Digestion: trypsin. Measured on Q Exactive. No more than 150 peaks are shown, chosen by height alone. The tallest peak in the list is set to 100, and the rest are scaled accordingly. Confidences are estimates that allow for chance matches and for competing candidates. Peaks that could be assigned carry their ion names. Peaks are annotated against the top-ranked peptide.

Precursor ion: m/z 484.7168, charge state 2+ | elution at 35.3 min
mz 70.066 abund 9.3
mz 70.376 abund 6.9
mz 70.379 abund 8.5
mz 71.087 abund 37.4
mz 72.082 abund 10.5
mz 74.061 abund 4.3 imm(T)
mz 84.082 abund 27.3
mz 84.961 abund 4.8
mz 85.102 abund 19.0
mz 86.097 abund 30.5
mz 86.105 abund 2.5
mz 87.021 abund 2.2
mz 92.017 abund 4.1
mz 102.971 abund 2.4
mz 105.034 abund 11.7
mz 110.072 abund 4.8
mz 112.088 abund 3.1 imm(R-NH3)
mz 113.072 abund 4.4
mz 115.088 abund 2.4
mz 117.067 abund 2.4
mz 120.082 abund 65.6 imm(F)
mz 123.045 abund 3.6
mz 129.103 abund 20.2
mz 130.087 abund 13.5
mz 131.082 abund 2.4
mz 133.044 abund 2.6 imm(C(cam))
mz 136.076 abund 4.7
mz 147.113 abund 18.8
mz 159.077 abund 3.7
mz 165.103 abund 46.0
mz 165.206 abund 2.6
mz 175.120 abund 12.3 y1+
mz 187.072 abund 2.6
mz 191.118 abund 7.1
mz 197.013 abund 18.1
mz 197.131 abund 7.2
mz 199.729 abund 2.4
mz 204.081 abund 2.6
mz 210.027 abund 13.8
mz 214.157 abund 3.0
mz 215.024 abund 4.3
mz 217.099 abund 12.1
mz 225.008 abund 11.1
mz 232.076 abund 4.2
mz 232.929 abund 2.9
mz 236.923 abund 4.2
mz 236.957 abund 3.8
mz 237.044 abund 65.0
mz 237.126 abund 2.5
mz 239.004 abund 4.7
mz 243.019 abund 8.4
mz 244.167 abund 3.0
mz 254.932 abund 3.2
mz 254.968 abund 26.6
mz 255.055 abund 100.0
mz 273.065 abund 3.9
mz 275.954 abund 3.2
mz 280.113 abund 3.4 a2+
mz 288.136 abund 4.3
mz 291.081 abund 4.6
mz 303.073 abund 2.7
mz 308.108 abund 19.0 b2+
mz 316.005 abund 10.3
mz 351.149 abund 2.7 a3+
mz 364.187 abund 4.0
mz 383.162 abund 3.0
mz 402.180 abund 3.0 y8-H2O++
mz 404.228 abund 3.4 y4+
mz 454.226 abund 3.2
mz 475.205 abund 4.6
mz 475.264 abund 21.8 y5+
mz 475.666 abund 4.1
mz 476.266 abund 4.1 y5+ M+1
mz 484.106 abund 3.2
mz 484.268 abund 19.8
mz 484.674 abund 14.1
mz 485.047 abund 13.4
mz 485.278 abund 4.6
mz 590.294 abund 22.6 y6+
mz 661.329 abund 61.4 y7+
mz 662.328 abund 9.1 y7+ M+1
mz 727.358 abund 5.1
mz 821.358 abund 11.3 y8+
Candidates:
1. FC(+57.02)ADAATGR [0.99]
Modifications: carbamidomethylation on C2 | Molecular formula: C39H61N13O14S | Precursor mass error: +0.9 ppm | Intensity explained: 26% | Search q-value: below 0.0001 | Residues the ladder does not order: A6-G8